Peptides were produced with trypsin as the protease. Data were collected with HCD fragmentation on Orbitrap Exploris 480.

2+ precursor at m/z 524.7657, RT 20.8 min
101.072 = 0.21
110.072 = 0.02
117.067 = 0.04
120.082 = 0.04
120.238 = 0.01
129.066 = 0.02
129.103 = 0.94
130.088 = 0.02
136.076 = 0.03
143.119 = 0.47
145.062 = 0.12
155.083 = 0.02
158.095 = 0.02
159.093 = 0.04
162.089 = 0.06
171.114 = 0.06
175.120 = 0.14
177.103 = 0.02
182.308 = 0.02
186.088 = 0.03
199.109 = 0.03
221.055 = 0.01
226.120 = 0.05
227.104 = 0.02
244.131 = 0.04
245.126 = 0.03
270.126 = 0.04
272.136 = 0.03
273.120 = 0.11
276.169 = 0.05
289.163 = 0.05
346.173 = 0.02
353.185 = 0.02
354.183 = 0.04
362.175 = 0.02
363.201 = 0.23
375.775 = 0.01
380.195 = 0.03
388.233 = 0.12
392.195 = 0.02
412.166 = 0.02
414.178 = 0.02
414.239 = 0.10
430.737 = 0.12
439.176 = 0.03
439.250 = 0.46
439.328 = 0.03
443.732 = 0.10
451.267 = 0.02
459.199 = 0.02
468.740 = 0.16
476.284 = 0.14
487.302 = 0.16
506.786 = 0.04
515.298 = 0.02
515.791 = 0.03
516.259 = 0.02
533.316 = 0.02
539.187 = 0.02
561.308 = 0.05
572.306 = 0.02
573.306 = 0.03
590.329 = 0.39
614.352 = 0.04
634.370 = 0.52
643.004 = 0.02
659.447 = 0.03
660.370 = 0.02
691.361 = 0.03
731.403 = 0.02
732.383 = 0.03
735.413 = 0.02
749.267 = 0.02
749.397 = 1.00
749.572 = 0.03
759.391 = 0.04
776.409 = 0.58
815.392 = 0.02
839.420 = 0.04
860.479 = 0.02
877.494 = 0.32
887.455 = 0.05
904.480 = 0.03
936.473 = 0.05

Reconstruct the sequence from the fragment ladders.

Neutral mass 1047.517 Da (precursor m/z 524.7657, 2+).

y series, reading in from the C-terminus, initial value water plus a proton (19.018):
y1 175.120: +156.102 = R
y2 276.169: +101.049 = T
y3 363.201: +87.032 = S
y4 476.284: +113.083 = L/I
y5 590.329: +114.045 = N
y6 776.409: +186.080 = W
y7 904.480: +128.071 = Q
Interval from the last y ion to the full peptide (MH+): 144.04 = maybe G + S; order not shown

Reading from the N-terminal end, the b series starts at a proton (1.007):
b2 145.062: +144.055 = maybe G + S; order not shown
b3 273.120: +128.058 = Q
b4 459.199: +186.079 = W

Sequence with mass gaps: <144.055>QWNLSTR. Read L as L or I.

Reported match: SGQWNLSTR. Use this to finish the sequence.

The gap of 144.055 is SG, calculated 144.053.
Peptide mass: 1047.510 Da (calculated).

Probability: 0.99
Identified fragments:
| m/z | ion |
|---|---|
| 101.072 | imm(Q) |
| 117.067 | a2 |
| 145.062 | b2 |
| 158.095 | y1-NH3 |
| 159.093 | imm(W) |
| 175.120 | y1 |
| 245.126 | a3 |
| 273.120 | b3 |
| 276.169 | y2 |
| 346.173 | y3-NH3 |
| 363.201 | y3 |
| 380.195 | y6-NH3^2 |
| 443.732 | y7-H2O^2 |
| 459.199 | b4 |
| 476.284 | y4 |
| 573.306 | y5-NH3 |
| 590.329 | y5 |
| 759.391 | y6-NH3 |
| 776.409 | y6 |
| 904.480 | y7 |
Probably co-isolated: GIKDFVVNR (2+, m/z 524.31): b2 171.114, y2 289.163, y3 388.233, b4 414.239, y4 487.302, b5 561.308, y5 634.370, b6 660.370, y6 749.397, y7 877.494